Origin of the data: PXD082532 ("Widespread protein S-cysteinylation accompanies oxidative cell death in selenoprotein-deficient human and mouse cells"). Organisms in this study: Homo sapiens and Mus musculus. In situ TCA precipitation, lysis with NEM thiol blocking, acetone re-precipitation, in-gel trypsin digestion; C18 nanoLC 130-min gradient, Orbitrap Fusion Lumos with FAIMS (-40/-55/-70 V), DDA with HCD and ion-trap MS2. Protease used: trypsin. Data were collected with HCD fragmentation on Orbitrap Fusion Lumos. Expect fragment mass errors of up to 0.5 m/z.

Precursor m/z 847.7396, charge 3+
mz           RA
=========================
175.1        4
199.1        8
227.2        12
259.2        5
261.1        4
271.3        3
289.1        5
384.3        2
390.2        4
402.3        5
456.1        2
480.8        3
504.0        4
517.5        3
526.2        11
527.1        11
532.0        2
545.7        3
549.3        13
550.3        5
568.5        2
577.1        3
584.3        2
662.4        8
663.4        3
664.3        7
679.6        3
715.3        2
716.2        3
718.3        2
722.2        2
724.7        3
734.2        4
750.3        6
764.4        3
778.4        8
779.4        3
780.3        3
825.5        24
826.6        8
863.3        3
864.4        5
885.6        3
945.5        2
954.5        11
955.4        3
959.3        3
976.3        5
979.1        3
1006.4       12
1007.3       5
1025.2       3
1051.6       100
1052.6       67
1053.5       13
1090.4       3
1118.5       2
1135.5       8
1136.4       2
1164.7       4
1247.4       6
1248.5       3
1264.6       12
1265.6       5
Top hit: (ac)-VFIM(ox)DNC(nem)EELIPEYLNFIR
Assignment confidence: 85%
Other contenders: n/a
Modifications: acetylation on the N-terminus, oxidation on M4 and N-ethylmaleimide on C7
Molecular formula: C116H173N25O35S2
Calculated mass: 2540.1967 Da
Intensity explained: 69%
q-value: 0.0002
Precursor neutral mass: 2540.197 Da
Residues whose order the peaks leave open: V1-F2, M4-D5, L15-I18
Fragment matches: y1 = 175.1, a2 = 261.1, b2 = 289.1, b3-H2O = 384.3, b3 = 402.3, y8²⁺ = 526.2, y4 or b4 = 549.3, y5 = 662.4, y5 M+1 = 663.4, b5 = 664.3, b6 = 778.4, b6 M+1 = 779.4, y6 = 825.5, y6 M+1 = 826.6, y7 = 954.5, y7 M+1 = 955.4, b7 = 1006.4, b7 M+1 = 1007.3, y8 = 1051.6, y8 M+1 = 1052.6, b8 = 1135.5, b8 M+1 = 1136.4, y9 = 1164.7, b9-NH3 = 1247.4, b9-NH3 M+1 = 1248.5, b9 = 1264.6, b9 M+1 = 1265.6